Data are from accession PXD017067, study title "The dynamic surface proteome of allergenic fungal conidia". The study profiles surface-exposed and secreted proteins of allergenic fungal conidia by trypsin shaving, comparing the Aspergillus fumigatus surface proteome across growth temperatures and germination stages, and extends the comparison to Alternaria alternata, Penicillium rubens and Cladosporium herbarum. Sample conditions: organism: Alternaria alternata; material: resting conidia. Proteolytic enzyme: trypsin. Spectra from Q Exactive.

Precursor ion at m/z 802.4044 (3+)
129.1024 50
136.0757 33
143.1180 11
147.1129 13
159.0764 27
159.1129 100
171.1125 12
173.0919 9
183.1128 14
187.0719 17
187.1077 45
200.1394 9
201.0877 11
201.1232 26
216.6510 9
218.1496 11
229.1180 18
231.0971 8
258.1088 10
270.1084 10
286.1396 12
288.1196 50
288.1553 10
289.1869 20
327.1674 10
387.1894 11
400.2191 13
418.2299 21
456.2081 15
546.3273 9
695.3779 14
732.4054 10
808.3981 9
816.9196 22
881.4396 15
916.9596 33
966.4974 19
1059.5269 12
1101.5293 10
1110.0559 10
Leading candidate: SVTGEVAEGADATSRLEWKEAAK, probability 0.99
Modified residues: none
Theoretical neutral mass: 2404.1870 Da
Error: +1.8 ppm
Matched intensity: 90%
Bonds covered: 13 of 22
Source protein: asparagine--tRNA ligase (AA0117_g4834, A0A177DCI2)
Observed mass: 2404.191 Da
What each peak is: 129.10 = y1-H2O+, 143.12 = VA-CO internal, 147.11 = y1+, 159.08 = TG internal, 159.11 = a2+, 171.11 = VA internal, 173.09 = AT internal, 187.07 = GE internal, 187.11 = b2+, 200.14 = y2-H2O+, 201.09 = AE internal, 201.12 = y2-NH3+, 218.15 = y2+, 229.12 = EV internal, 258.11 = AEG internal, 270.11 = TGE-H2O internal, 286.14 = GEV internal, 288.12 = TGE internal, 288.16 = b3+, 289.19 = y3+, 327.17 = b4-H2O+, 387.19 = VTGE internal, 400.22 = y4-H2O+, 418.23 = y4+, 456.21 = b5-H2O+, 546.33 = y5+, 695.38 = y12++, 732.41 = y6+, 816.92 = y15++, 881.44 = y16++, 916.96 = y17++, 966.50 = y18++, 1059.53 = y20++, 1101.53 = y21-NH3++, 1110.06 = y21++